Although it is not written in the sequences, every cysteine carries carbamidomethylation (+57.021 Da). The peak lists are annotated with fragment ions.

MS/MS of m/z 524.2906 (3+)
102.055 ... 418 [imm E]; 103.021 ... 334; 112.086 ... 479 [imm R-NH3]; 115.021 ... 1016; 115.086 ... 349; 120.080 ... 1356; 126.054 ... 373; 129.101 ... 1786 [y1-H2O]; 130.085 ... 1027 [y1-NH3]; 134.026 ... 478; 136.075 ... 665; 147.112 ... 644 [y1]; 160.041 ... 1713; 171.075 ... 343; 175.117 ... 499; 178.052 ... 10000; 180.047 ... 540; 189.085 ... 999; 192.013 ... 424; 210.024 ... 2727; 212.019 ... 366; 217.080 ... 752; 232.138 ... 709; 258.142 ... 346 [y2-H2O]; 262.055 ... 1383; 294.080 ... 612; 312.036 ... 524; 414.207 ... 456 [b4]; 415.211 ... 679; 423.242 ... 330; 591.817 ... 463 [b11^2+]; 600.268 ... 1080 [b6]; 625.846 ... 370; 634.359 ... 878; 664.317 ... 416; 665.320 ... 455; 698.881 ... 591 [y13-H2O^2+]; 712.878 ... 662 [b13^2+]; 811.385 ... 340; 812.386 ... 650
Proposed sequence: RGAEADKIRGQLEK - fairly high
Modified residues: none
Chemical formula: C65H115N23O22
Mass error: -5.6 ppm
Protein: Small ribosomal subunit protein uS3 (rpsC, Q9L0D4)
Protein's organism: Streptomyces coelicolor
Stretches of unproven order: R1-E4, A5-D6, K7-Q11, L12-E13

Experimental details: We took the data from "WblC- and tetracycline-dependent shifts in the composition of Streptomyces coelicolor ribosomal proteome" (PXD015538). In terms of species, the sample is from Streptomyces coelicolor A3(2). The sample: strain: A3(2); material: 70S ribosome fraction; genotype: wild type; treatment: untreated. For digestion, trypsin was used. Spectra from Q Exactive, fragmentation method HCD.